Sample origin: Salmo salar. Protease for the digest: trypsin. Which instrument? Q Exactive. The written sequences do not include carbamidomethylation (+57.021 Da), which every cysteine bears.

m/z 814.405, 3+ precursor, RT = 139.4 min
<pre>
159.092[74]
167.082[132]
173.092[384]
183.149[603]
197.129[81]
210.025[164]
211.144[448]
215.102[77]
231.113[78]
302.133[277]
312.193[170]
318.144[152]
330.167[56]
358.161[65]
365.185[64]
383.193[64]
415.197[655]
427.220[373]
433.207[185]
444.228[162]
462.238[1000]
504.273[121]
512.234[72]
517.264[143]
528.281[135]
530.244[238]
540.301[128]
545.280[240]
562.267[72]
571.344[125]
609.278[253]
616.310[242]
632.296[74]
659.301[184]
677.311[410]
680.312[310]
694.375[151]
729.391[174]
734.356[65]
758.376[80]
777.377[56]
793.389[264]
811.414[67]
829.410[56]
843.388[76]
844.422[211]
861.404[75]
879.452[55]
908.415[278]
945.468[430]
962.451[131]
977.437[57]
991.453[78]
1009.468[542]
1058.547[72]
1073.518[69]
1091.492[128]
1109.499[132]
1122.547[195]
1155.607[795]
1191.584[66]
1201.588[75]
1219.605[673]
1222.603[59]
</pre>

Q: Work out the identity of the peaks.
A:
| m/z | ion |
|---|---|
| 365.185 | y3 +SMK |
| 462.238 | y4 +P |
| 609.278 | y5 +M[+15.9949] |
| 680.312 | y6 +A |
| 793.389 | y7 +L |
| 908.415 | y8 +D |
| 1009.468 | y9 +T |
| 1122.547 | y10 +L |
| 1219.605 | y11 +P |
| 173.092 | b2 +TA |
| 302.133 | b3 +E |
| 530.244 | b5 +LD |
| 677.311 | b6 +F |
| 861.404 | b8 +PS |
| 1109.499 | b10 +FT |
| 1222.603 | b11 +I |
| 444.228 | y4-H2O |
| 616.310 | y6-CH4SO |
| 729.391 | y7-CH4SO |
| 844.422 | y8-CH4SO |
| 945.468 | y9-CH4SO |
| 991.453 | y9-H2O |
| 1058.547 | y10-CH4SO |
| 1155.607 | y11-CH4SO |
| 1201.588 | y11-H2O |
| 512.234 | b5-H2O |
| 659.301 | b6-H2O |
| 843.388 | b8-H2O |
| 1091.492 | b10-H2O |
| 183.149 | internal IP-CO |
| 211.144 | internal IP |
| 312.193 | internal TIP |
| 330.167 | internal LTD |
| 358.161 | internal ELD |
| 427.220 | internal PLTD |
| 433.207 | internal PSFT |
| 540.301 | internal PLTDL |

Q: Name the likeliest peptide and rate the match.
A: TAELDFPSFTIPLTDLAM[+15.9949]PSMK
Certainty: very strong, 99%

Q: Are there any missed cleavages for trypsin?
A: Count: 0.